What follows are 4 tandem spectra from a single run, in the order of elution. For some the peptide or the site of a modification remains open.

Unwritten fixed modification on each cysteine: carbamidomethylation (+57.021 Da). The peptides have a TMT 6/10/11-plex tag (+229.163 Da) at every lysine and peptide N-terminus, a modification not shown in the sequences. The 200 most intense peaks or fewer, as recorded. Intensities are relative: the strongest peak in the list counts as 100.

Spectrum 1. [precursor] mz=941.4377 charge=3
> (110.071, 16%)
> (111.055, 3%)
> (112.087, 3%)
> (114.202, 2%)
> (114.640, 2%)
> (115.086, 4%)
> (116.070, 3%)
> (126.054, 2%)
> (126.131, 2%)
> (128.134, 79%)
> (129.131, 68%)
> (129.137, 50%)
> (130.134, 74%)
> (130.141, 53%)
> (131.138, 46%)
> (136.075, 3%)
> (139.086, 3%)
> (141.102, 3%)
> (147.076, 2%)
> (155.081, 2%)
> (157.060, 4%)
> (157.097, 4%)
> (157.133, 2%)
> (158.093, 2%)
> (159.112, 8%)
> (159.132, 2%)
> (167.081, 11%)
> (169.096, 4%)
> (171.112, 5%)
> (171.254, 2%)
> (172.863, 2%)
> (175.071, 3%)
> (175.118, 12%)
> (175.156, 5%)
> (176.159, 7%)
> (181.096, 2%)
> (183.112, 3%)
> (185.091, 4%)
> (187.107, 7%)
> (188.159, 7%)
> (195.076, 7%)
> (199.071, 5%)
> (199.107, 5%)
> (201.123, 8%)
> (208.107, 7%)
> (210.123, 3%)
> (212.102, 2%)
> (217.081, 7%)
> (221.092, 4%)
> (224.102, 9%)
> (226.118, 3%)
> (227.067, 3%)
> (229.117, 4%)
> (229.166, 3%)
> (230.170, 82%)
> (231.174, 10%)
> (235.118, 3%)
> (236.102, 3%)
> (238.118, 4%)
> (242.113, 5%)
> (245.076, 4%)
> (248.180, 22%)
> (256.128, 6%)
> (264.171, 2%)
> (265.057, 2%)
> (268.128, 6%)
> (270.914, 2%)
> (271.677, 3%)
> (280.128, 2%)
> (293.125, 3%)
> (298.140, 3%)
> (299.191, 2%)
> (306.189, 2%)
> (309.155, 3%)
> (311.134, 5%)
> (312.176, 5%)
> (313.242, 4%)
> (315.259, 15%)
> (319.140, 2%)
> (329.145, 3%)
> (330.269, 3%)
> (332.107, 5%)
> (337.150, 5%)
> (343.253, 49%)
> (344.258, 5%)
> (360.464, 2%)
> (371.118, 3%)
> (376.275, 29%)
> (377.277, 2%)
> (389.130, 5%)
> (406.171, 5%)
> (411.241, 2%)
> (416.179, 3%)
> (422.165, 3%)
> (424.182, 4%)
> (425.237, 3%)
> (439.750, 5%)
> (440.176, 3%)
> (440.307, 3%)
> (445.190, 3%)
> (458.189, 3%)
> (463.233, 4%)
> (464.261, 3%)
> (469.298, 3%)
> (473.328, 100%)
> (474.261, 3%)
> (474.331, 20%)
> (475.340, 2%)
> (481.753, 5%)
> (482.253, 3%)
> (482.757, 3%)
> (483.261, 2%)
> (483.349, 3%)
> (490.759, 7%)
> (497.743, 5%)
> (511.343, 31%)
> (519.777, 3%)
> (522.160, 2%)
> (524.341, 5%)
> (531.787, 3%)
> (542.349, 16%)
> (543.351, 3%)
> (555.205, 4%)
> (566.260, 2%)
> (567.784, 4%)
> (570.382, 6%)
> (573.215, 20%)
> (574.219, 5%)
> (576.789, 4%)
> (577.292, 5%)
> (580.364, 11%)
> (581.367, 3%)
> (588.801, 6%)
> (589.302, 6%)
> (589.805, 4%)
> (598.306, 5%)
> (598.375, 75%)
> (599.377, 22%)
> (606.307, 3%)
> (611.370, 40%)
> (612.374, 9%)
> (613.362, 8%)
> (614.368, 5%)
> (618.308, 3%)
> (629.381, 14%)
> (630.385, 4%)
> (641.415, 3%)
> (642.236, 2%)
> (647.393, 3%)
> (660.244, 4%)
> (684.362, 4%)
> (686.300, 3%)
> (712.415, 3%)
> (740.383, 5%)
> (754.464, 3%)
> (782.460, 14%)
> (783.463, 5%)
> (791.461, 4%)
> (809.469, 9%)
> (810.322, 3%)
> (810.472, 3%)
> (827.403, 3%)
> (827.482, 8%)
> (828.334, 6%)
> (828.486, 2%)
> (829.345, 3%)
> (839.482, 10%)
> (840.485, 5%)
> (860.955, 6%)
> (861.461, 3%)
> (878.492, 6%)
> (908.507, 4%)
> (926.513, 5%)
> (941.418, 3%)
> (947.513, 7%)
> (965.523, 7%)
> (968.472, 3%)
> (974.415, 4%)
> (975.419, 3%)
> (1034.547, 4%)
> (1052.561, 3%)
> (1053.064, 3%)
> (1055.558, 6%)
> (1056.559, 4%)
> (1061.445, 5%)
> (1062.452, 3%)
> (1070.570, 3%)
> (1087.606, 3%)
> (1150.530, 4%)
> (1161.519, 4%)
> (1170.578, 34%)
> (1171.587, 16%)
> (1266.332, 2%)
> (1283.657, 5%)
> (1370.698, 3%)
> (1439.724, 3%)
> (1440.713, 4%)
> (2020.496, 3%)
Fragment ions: {"473.33": "y2", "230.17": "tag ion", "128.13": "tag reporter", "598.38": "b4", "130.13": "tag reporter", "129.13": "tag reporter", "130.14": "tag reporter", "129.14": "tag reporter", "343.25": "b1", "131.14": "tag reporter", "1170.58": "b10", "511.34": "b3", "376.28": "y1", "599.38": "b4 M+1", "474.33": "y2 M+1", "573.22": "int. PSGSED", "542.35": "y3-H3PO4", "1171.59": "b10 M+1", "315.26": "a1", "629.38": "y4-H3PO4", "782.46": "b6", "167.08": "int. SP-H2O", "580.36": "b4-H2O", "231.17": "tag ion M+1", "839.48": "b7", "224.10": "int. PSG-H2O", "159.11": "int. SV-CO", "201.12": "int. LS", "827.48": "y6-H3PO4", "187.11": "int. SV", "217.08": "int. SE", "1055.56": "b9", "256.13": "int. PAS", "570.38": "a4", "574.22": "int. PSGSED M+1", "199.11": "int. PT", "171.11": "int. PT-CO", "199.07": "int. SE-H2O", "344.26": "b1 M+1", "497.74": "y7-H3PO4^2", "926.51": "b8", "1283.66": "b11", "783.46": "b6 M+1", "840.49": "b7 M+1", "389.13": "int. GSED", "242.11": "int. PSG", "332.11": "int. SED", "1056.56": "b9 M+1", "169.10": "int. PA", "245.08": "int. ED", "630.39": "y4-H3PO4 M+1", "157.10": "int. SP-CO", "157.06": "int. SS-H2O", "238.12": "int. PAS-H2O", "185.09": "int. SP", "463.23": "y6^2", "908.51": "b8-H2O", "229.12": "int. DL", "440.31": "b2", "329.15": "int. SPSG", "141.10": "int. PA-CO", "1439.72": "b13-H2O", "754.46": "a6", "1370.70": "b12", "183.11": "int. LS-H2O", "227.07": "int. ED-H2O", "458.19": "int. PSGSE", "271.68": "y3-H3PO4^2", "543.35": "y3-H3PO4 M+1", "483.35": "a3", "445.19": "int. SEDL", "581.37": "b4-H2O M+1", "175.07": "int. SS", "377.28": "y1 M+1", "828.49": "y6-H3PO4 M+1", "181.10": "int. PT-H2O", "147.08": "int. SS-CO", "265.06": "int. S[Phospho]P", "126.13": "tag reporter"}
Candidate sequences:
1. LPASPSGSEDLSSVSSS[Phospho]PTSS[Phospho]PK 0.65
2. LPASPSGSEDLSSVS[Phospho]SSPTSS[Phospho]PK 0.10
3. LPASPSGSEDLSSVSS[Phospho]SPTSS[Phospho]PK 0.10
Same sequence; the site is what is uncertain.
Protein's organism: Homo sapiens

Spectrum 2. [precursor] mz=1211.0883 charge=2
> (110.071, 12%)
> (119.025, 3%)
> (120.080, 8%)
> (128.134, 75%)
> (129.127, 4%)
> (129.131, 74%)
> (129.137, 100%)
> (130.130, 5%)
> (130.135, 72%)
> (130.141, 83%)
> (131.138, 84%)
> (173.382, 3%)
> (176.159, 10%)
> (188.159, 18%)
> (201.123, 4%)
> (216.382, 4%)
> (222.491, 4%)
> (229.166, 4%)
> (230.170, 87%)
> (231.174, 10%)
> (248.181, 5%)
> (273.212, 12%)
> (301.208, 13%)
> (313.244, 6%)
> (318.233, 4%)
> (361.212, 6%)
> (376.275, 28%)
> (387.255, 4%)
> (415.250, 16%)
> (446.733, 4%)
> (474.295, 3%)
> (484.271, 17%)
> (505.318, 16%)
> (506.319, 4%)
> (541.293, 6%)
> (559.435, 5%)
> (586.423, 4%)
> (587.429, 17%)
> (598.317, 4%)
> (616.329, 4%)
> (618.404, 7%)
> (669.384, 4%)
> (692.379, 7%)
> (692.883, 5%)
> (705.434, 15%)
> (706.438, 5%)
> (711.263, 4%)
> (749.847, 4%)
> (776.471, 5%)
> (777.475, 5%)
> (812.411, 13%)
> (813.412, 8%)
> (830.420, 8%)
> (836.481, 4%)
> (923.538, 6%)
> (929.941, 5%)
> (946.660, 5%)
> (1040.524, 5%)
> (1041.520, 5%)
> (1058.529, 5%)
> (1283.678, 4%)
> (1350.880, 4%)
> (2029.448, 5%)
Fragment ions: {"129.14": "tag reporter", "230.17": "tag ion", "131.14": "tag reporter", "130.14": "tag reporter", "128.13": "tag reporter", "129.13": "tag reporter", "130.14": "tag reporter", "376.28": "y1", "484.27": "b3-H3PO4", "415.25": "b2", "505.32": "y2", "705.43": "y4", "301.21": "b1", "812.41": "b7-H3PO4", "273.21": "a1", "231.17": "tag ion M+1", "120.08": "immonium F", "813.41": "b7-H3PO4 M+1", "618.40": "y3", "541.29": "b4-H3PO4", "923.54": "y6", "1040.52": "b9-H3PO4", "776.47": "y5", "706.44": "y4 M+1", "130.13": "tag reporter", "1041.52": "b9-H3PO4 M+1", "777.48": "y5 M+1", "387.26": "a2", "1283.68": "y10", "201.12": "int. SI", "506.32": "y2 M+1", "598.32": "b5-H3PO4", "129.13": "tag reporter"}
Candidate sequences:
1. ANS[Phospho]GGVDLDSSGEFASIEK 0.90
2. ANSGGVDLDSS[Phospho]GEFASIEK 0.05
Same sequence; the site is what is uncertain.
Formula: C94[13C]8H164N23[15N]2O40P; Theoretical neutral mass: 2420.1514 Da; Explained intensity: 82%; Protein's organism: Homo sapiens; Stretches of unproven order: S3-D9, S10-E13

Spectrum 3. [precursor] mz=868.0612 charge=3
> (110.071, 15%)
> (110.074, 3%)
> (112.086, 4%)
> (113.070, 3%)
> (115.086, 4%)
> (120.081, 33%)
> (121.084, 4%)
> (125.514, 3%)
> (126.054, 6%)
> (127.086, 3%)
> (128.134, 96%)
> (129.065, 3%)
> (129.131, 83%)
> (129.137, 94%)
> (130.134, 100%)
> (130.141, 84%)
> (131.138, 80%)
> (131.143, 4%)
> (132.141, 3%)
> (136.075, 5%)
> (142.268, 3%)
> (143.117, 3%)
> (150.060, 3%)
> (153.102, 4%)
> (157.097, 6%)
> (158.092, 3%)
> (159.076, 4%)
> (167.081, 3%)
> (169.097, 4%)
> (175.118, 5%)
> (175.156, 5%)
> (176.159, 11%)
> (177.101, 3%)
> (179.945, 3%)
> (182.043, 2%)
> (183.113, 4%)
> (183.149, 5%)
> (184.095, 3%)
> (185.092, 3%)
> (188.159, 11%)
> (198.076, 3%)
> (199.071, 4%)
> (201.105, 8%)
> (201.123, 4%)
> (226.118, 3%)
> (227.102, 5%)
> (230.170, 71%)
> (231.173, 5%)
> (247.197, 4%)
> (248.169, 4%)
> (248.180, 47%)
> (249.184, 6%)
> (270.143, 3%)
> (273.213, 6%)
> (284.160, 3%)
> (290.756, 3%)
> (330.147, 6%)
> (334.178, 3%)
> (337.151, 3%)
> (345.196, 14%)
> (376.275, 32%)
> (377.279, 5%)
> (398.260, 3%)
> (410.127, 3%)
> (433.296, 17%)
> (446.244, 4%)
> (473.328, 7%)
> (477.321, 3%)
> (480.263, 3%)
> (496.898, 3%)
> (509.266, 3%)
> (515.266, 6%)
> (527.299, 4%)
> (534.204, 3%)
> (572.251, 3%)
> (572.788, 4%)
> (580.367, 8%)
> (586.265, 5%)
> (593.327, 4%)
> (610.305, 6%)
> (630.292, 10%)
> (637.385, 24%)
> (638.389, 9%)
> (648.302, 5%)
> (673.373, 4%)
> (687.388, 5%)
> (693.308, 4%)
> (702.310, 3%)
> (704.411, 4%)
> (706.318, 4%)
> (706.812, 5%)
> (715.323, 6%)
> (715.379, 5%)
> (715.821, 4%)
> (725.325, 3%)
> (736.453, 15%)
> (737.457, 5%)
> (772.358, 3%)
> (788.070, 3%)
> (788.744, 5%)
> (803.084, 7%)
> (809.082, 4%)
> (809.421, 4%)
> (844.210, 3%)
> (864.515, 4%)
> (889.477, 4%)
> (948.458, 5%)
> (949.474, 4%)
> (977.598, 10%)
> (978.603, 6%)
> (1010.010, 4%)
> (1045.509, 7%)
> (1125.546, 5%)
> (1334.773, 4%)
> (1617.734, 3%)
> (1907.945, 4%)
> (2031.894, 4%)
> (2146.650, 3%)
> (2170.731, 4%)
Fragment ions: {"130.13": "tag reporter", "128.13": "tag reporter", "129.14": "tag reporter", "130.14": "tag reporter", "129.13": "tag reporter", "131.14": "tag reporter", "230.17": "tag ion", "120.08": "immonium F", "376.28": "y1", "637.39": "y4", "433.30": "y2", "736.45": "y5", "345.20": "b1", "630.29": "b4-H2O", "977.60": "y7", "638.39": "y4 M+1", "580.37": "y3", "515.27": "b3-H2O", "978.60": "y7 M+1", "231.17": "tag ion M+1", "648.30": "b4", "737.46": "y5 M+1", "377.28": "y1 M+1", "131.14": "tag reporter", "864.52": "y6", "121.08": "immonium F M+1", "112.09": "immonium R-NH3", "446.24": "b2", "132.14": "tag reporter M+1"}
Candidate sequences:
1. DTSDS[Phospho]DS[Phospho]RGLSDLQVGFGK 0.35
2. DTSDS[Phospho]DSRGLS[Phospho]DLQVGFGK 0.35
3. DTSDSDS[Phospho]RGLS[Phospho]DLQVGFGK 0.10
Same sequence; the site is what is uncertain.

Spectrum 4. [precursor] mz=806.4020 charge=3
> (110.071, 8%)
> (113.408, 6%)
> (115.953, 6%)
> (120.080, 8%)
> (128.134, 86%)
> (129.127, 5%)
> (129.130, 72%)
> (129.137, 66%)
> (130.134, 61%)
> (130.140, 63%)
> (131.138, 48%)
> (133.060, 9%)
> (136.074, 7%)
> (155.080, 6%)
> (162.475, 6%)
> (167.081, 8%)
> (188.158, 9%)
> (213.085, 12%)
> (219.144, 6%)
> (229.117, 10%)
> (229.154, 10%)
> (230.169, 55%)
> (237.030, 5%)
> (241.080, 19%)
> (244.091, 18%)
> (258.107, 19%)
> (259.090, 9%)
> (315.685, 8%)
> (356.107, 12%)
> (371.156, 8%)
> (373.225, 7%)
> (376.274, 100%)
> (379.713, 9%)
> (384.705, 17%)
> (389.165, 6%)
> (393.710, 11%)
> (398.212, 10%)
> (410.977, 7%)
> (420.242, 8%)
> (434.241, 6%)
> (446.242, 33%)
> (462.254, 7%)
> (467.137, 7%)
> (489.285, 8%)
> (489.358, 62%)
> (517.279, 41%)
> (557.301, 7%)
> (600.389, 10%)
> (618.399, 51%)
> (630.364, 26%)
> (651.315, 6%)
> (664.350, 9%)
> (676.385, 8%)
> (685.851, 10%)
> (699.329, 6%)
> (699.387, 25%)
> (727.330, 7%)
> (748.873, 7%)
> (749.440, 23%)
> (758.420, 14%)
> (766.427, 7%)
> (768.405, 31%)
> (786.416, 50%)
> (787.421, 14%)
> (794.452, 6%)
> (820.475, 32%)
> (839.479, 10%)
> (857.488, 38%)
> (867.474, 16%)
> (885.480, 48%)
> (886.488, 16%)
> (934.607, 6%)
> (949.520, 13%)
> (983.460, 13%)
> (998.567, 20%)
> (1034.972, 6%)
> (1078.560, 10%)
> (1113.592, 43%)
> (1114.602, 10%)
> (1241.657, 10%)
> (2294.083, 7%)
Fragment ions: {"376.27": "y1", "128.13": "tag reporter", "129.13": "tag reporter", "129.14": "tag reporter", "130.14": "tag reporter", "489.36": "y2", "130.13": "tag reporter", "230.17": "tag ion", "618.40": "y3", "786.42": "b6-H3PO4", "885.48": "b7-H3PO4", "131.14": "tag reporter", "1113.59": "b9-H3PO4", "517.28": "b3", "446.24": "b2", "820.48": "y5", "630.36": "b4", "699.39": "b5-H3PO4", "749.44": "y4", "998.57": "b8-H3PO4", "258.11": "int. QE", "241.08": "int. EE-H2O", "244.09": "int. DQ", "886.49": "b7-H3PO4 M+1", "787.42": "b6-H3PO4 M+1", "949.52": "y6", "983.46": "b7", "1078.56": "y7", "229.12": "int. LD", "1114.60": "b9-H3PO4 M+1", "1241.66": "b10-H3PO4", "600.39": "y3-H2O", "259.09": "int. EE", "489.29": "a3", "129.13": "tag reporter"}
Candidate sequences:
1. SEALS[Phospho]SVLDQEEAMEIK 0.80
2. SEALSS[Phospho]VLDQEEAMEIK 0.20
Same sequence; the site is what is uncertain.
Protein's organism: Homo sapiens

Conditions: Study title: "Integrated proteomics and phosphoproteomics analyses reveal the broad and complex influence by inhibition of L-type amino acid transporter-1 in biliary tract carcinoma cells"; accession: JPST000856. This one is from Homo sapiens. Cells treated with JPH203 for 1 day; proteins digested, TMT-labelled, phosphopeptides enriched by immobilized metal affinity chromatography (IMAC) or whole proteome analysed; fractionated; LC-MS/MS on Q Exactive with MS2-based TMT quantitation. Sample conditions: strain: KKU-213; material: biliary tract cancer cells; extract: IMAC phosphopeptide enrichment. The enzyme used for digestion was trypsin. Recorded on Q Exactive.